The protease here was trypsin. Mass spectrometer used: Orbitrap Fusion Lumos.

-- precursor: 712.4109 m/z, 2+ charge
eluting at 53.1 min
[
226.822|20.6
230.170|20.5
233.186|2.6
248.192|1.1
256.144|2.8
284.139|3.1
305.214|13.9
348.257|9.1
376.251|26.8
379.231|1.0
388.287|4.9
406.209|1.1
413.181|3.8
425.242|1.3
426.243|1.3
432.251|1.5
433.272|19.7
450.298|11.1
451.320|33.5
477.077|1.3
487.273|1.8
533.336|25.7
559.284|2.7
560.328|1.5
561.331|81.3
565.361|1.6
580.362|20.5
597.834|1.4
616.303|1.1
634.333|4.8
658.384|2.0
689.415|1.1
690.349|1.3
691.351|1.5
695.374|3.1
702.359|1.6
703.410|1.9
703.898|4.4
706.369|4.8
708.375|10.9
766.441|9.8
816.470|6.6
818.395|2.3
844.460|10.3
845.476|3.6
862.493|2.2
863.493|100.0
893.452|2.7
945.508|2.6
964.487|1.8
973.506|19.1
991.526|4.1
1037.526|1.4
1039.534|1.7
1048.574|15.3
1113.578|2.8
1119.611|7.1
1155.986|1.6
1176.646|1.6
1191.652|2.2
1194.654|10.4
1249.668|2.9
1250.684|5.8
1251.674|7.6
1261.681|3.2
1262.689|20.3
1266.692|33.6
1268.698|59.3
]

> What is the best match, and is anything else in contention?
[TMTpro]-AGQPWEK[TMTpro]
Est. probability: 99%
Close rivals: nothing close

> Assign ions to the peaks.
y1 = 451.320, y2 = 580.362, y3 = 766.441, y4 = 863.493, y4 2+ = 432.251, y6 = 1048.574, b1 = 376.251, b2 = 433.272, b3 = 561.331, b4 = 658.384, b5 = 844.460, b6 = 973.506, y4-H2O = 845.476, y5-H2O 2+ = 487.273, a1 = 348.257, a3 = 533.336, a5 = 816.470, a6 = 945.508, p-H2O 2+ = 703.410, p-NH3 2+ = 703.898, internal-PW-CO = 256.144, internal-PW = 284.139, internal-PWE = 413.181, whole tag = 305.214

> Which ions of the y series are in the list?
y1, y2, y3, y4 and y6.

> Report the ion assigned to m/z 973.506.
The ion at m/z 973.506 is b6, corresponding to the first 6 residues (AGQPWE), charge 1+.

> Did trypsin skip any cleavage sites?
There are none.